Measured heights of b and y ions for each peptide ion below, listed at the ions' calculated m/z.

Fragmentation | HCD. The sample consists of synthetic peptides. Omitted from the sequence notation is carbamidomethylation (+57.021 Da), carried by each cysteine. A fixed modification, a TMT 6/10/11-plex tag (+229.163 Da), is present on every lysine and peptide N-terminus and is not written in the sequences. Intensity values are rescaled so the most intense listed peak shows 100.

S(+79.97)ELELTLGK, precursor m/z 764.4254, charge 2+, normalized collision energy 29
376.276 = 36 = y1
397.169 = 57 = b1
433.297 = 100 = y2
526.211 = 25 = b2
546.381 = 55 = y3
639.295 = 39 = b3
647.429 = 87 = y4
760.513 = 87 = y5
768.338 = 68 = b4
881.422 = 35 = b5
889.556 = 45 = y6
982.470 = 4 = b6
1002.640 = 32 = y7
1095.554 = 5 = b7
1131.682 = 38 = y8
1152.575 = 6 = b8

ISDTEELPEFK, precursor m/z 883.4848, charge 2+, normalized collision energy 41
343.254 = 45 = b1
376.276 = 43 = y1
430.286 = 19 = b2
523.344 = 56 = y2
545.313 = 89 = b3
646.361 = 18 = b4
652.387 = 8 = y3
749.440 = 100 = y4
775.404 = 61 = b5
862.524 = 15 = y5
904.446 = 96 = b6
991.566 = 3 = y6
1017.530 = 23 = b7
1120.609 = 3 = y7
1221.656 = 3 = y8
1243.625 = 3 = b9
1423.715 = 2 = y10

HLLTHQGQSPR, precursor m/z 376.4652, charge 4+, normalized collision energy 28
136.589 = 1 = y2++
175.119 = 14 = y1
184.118 = 24 = b1++
240.660 = 3 = b2++
272.172 = 34 = y2
277.839 = 6 = b5+++
297.202 = 4 = b3++
320.526 = 17 = b6+++
339.533 = 11 = b7+++
347.726 = 4 = b4++
359.204 = 36 = y3
367.229 = 100 = b1
382.219 = 3 = b8+++
405.204 = 23 = y7++
416.256 = 13 = b5++
455.728 = 19 = y8++
480.313 = 29 = b2
487.262 = 18 = y4
508.796 = 7 = b7++
512.270 = 17 = y9++
544.284 = 60 = y5
568.812 = 4 = y10++
572.825 = 3 = b8++
593.397 = 17 = b3
672.342 = 27 = y6
694.445 = 25 = b4
809.401 = 5 = y7

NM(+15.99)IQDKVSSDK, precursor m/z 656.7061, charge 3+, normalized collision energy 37
344.213 = 22 = b1
376.276 = 59 = y1
491.249 = 4 = b2
561.350 = 100 = y6++
578.335 = 12 = y3
602.842 = 9 = b6++
604.333 = 4 = b3
618.864 = 10 = y7++
652.376 = 10 = b7++
665.367 = 33 = y4
682.893 = 14 = y8++
695.892 = 3 = b8++
732.391 = 3 = b4
739.435 = 14 = y9++
764.435 = 17 = y5
796.921 = 12 = b10++
812.953 = 2 = y10++
847.418 = 14 = b5
1121.693 = 2 = y6
1236.720 = 1 = y7
1592.835 = 6 = b10

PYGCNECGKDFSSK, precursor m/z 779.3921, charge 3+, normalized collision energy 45
327.223 = 5 = b1
376.276 = 72 = y1
463.308 = 100 = y2
490.286 = 33 = b2
547.308 = 22 = b3
550.340 = 29 = y3
613.861 = 3 = y7++
697.408 = 52 = y4
707.338 = 13 = b4
812.435 = 21 = y5
820.384 = 10 = b10++
821.381 = 25 = b5
895.434 = 2 = y11++
923.945 = 3 = y12++
950.424 = 14 = b6
1110.455 = 5 = b7
1167.476 = 7 = b8
1226.714 = 3 = y7

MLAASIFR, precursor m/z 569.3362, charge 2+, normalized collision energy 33
175.119 = 100 = y1
322.187 = 7 = y2
361.211 = 45 = b1
435.271 = 2 = y3
474.295 = 19 = b2
522.303 = 4 = y4
545.332 = 16 = b3
593.341 = 7 = y5
616.369 = 14 = b4
664.378 = 12 = y6
703.401 = 28 = b5
777.462 = 16 = y7
816.485 = 14 = b6
963.553 = 8 = b7

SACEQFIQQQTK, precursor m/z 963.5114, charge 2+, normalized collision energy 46
317.202 = 69 = b1
376.276 = 33 = y1
388.239 = 47 = b2
477.323 = 27 = y2
548.270 = 57 = b3
605.382 = 11 = y3
677.313 = 79 = b4
733.441 = 7 = y4
805.371 = 100 = b5
861.499 = 4 = y5
952.440 = 34 = b6
974.583 = 2 = y6
1065.524 = 9 = b7
1193.582 = 4 = b8

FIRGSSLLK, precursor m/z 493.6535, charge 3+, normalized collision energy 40
245.184 = 5 = y2++
323.716 = 15 = b3++
352.226 = 5 = b4++
376.276 = 100 = y1
377.239 = 30 = b1
395.742 = 4 = b5++
439.258 = 9 = b6++
489.360 = 95 = y2
490.323 = 20 = b2
495.319 = 7 = y7++
495.800 = 15 = b7++
551.861 = 7 = y8++
552.342 = 16 = b8++
602.444 = 22 = y3
646.424 = 7 = b3
689.476 = 16 = y4
776.508 = 8 = y5
833.529 = 32 = y6
877.509 = 7 = b6
989.630 = 3 = y7
990.593 = 9 = b7
1103.677 = 8 = b8

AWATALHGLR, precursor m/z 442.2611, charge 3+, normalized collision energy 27
175.119 = 9 = y1
241.645 = 94 = y4++
288.203 = 3 = y2
298.187 = 29 = y5++
301.207 = 4 = b1
333.706 = 14 = y6++
345.224 = 66 = y3
384.230 = 13 = y7++
419.748 = 2 = y8++
482.283 = 100 = y4
487.287 = 11 = b2
490.779 = 11 = b7++
512.788 = 2 = y9++
519.290 = 4 = b8++
558.324 = 25 = b3
575.832 = 1 = b9++
595.367 = 23 = y5
659.371 = 20 = b4
666.405 = 14 = y6
730.409 = 40 = b5
767.452 = 5 = y7
843.493 = 18 = b6

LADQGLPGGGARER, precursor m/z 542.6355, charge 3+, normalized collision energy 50
175.119 = 26 = y1
304.162 = 6 = y2
323.175 = 2 = y6++
343.254 = 39 = b1
351.686 = 2 = y7++
400.212 = 12 = y8++
414.291 = 33 = b2
529.318 = 100 = b3
642.326 = 11 = y13++
645.343 = 2 = y6
657.377 = 28 = b4
702.364 = 5 = y7
714.398 = 23 = b5
799.417 = 5 = y8

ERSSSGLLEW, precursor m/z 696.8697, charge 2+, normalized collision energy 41
205.097 = 49 = y1
359.213 = 15 = b1
388.709 = 4 = b5++
417.219 = 73 = b6++
473.761 = 78 = b7++
515.314 = 11 = b2
530.303 = 35 = b8++
594.825 = 19 = b9++
602.346 = 3 = b3
689.378 = 4 = b4
776.410 = 11 = b5
833.431 = 88 = b6
946.516 = 100 = b7
1034.526 = 10 = y9
1059.600 = 18 = b8
1188.642 = 11 = b9

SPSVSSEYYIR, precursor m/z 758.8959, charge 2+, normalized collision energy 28
175.119 = 38 = y1
288.203 = 9 = y2
317.202 = 100 = b1
600.355 = 10 = b4
600.798 = 6 = y10++
614.330 = 31 = y4
687.387 = 10 = b5
774.419 = 7 = b6
903.462 = 40 = b7
917.436 = 12 = y7
1066.525 = 16 = b8
1200.589 = 80 = y10
1229.589 = 22 = b9
1342.673 = 13 = b10

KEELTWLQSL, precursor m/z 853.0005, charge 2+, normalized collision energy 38
132.102 = 9 = y1
219.134 = 7 = y2
347.193 = 6 = y3
530.326 = 100 = b5++
587.428 = 4 = b1
623.366 = 86 = b6++
679.908 = 43 = b7++
716.471 = 4 = b2
743.937 = 31 = b8++
787.453 = 7 = b9++
845.513 = 14 = b3
958.597 = 14 = b4
1059.645 = 29 = b5
1245.724 = 12 = b6
1358.808 = 7 = b7

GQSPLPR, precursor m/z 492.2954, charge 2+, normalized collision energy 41
175.119 = 91 = y1
272.172 = 29 = y2
287.192 = 10 = b1
415.250 = 32 = b2
482.309 = 18 = y4
502.282 = 100 = b3
569.341 = 13 = y5
599.335 = 6 = b4
697.399 = 4 = y6
712.419 = 32 = b5